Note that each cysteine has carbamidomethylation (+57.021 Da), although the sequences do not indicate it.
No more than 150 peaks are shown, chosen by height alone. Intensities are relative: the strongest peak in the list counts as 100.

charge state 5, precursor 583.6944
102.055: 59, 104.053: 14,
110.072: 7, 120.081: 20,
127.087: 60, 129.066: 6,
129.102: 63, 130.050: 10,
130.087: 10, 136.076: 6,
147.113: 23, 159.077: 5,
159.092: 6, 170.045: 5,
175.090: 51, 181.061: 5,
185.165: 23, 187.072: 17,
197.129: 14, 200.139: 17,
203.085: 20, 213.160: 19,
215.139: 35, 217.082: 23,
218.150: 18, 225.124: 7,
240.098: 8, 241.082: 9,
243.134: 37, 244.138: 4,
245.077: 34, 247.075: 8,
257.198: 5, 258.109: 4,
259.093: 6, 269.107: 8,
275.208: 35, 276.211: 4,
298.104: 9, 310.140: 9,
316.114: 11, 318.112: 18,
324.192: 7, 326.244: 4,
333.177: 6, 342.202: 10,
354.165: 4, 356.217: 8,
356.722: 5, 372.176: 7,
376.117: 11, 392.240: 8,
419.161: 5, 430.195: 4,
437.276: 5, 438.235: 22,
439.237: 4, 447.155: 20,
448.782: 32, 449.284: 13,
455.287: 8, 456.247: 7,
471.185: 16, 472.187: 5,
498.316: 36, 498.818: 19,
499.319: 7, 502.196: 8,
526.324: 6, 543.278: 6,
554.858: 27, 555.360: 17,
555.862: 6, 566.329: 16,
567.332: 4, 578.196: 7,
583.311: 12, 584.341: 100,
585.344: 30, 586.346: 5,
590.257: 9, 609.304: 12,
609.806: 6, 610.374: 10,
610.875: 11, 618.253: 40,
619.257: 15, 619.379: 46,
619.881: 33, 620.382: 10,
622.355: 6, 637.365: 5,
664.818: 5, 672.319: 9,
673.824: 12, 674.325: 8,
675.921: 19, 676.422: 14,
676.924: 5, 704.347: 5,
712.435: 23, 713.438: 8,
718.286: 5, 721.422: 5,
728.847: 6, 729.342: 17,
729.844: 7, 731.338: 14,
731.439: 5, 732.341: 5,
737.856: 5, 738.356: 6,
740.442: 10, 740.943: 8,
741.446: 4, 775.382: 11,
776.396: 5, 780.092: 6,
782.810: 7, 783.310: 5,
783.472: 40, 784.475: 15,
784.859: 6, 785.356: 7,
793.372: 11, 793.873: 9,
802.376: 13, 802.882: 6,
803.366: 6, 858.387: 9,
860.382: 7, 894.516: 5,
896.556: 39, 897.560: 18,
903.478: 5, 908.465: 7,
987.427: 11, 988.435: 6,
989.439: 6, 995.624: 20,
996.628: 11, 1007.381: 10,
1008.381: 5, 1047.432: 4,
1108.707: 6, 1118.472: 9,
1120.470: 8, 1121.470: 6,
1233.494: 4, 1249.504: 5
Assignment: AMDEMN(+0.98)GKEIEGEEIEIVLAKPPDKK (secure)
Mods: deamidation on N6
Elemental formula: C125H208N30O45S2
Mass error: +0.2 ppm
Matched intensity: 52%
Cleavages seen: 17 of 25
Protein: Heterogeneous nuclear ribonucleoprotein R (HNRNPR, O43390)
Protein's organism: Homo sapiens
Neutral mass: 2913.436 Da
Marked peaks: y1 = 147.113; y2 = 275.208; y6 = 712.435; y7 = 783.472; y7²⁺ = 392.240; y8 = 896.556; y8²⁺ = 448.782; y9 = 995.624; y9²⁺ = 498.316; y10 = 1108.707; y10²⁺ = 554.858; y11²⁺ = 619.379; y12²⁺ = 675.921; y13²⁺ = 740.442; y24⁵⁺ = 543.278; b2 = 203.085; b3 = 318.112; b4 = 447.155; b5 = 578.196; b9 = 1007.381; b10 = 1120.470; b11 = 1249.504; b13²⁺ = 718.286; b14²⁺ = 782.810; y1-H2O = 129.102; y1-NH3 = 130.087; y2-H2O = 257.198; y5-H2O = 566.329; y11-H2O²⁺ = 610.374; y13-H2O²⁺ = 731.439; a2 = 175.090; a4 = 419.161; int EGE-H2O = 298.104; int PPD = 310.140; int EGE = 316.114; int EIV-H2O = 324.192; int IVL = 326.244; int EIV = 342.202; int EIE-H2O = 354.165; int IEI = 356.217; int EIE = 372.176; int MDE = 376.117; int N(+0.98)GKE = 430.195; int KPPD = 438.235; int IEIV = 455.287; imm. E = 102.055; imm. M = 104.053; y2 M+1 = 276.211; int KPPD M+1 = 439.237; y8²⁺ M+1 = 449.284; y9²⁺ M+1 = 498.818; y9²⁺ M+2 = 499.319; y10²⁺ M+1 = 555.360; y10²⁺ M+2 = 555.862; y5-H2O M+1 = 567.332; y11-H2O²⁺ M+1 = 610.875; y11²⁺ M+1 = 619.881; y11²⁺ M+2 = 620.382; y12²⁺ M+1 = 676.422; y12²⁺ M+2 = 676.924; y6 M+1 = 713.438; y13²⁺ M+1 = 740.943; y13²⁺ M+2 = 741.446; b14²⁺ M+1 = 783.310; y7 M+1 = 784.475; y8 M+1 = 897.560; y9 M+1 = 996.628; b9 M+1 = 1008.381; b10 M+1 = 1121.470
Probable second peptide in the scan: HMMAFIEQEANEKAEEIDAK, 4+, precursor 584.27. Ions: y2 = 218.150; b2 = 269.107; y3 = 333.177; b4 = 471.185; b5 = 618.253; y6 = 704.347; b6 = 731.338; y7 = 775.382; b7 = 860.382; y8 = 903.478; b8 = 988.435

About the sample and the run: Source organism: Homo sapiens. Experimental condition: material: bladder tissue; method: LC-MS/MS, Q Exactive HF. Digestion: trypsin. The fragmentation method was HCD.